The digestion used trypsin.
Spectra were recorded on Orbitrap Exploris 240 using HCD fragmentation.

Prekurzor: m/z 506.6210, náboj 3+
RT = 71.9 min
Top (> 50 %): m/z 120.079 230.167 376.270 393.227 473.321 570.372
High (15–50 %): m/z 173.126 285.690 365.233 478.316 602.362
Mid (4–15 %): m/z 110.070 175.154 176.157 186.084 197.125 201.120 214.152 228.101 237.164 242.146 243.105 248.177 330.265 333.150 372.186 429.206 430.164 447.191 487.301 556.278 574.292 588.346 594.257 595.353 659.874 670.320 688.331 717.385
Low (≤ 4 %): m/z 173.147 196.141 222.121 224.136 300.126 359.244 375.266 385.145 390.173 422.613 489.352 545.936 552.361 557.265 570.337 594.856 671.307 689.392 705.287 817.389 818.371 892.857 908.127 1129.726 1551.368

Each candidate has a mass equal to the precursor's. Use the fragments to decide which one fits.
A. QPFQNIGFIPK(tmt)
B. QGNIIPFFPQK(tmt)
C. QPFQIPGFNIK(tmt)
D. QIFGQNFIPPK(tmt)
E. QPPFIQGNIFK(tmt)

Choice D (QIFGQNFIPPK(tmt)). Matching the b and y ions to the spectrum gives 3 for A, 3 for B, 2 for C, 8 for D and 1 for E.

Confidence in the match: 0.99
Matched peaks: 120.079 (Imm-F); 186.084 (int(GQ)); 214.152 (a2); 224.136 (b2-H2O); 230.167 (whole tag); 237.164 (y2(2+)); 242.146 (b2); 243.105 (int(QN)); 285.690 (y3(2+)); 300.126 (int(GQN)); 333.150 (int(FGQ)); 359.244 (y1-NH3); 372.186 (b3-NH3); 376.270 (y1); 390.173 (int(QNF)); 429.206 (b4-NH3); 447.191 (int(FGQN)); 473.321 (y2); 552.361 (y3-H2O); 556.278 (b5-H2O); 557.265 (b5-NH3); 570.372 (y3); 574.292 (b5); 670.320 (b6-H2O); 671.307 (b6-NH3); 688.331 (b6); 817.389 (b7-H2O); 818.371 (b7-NH3)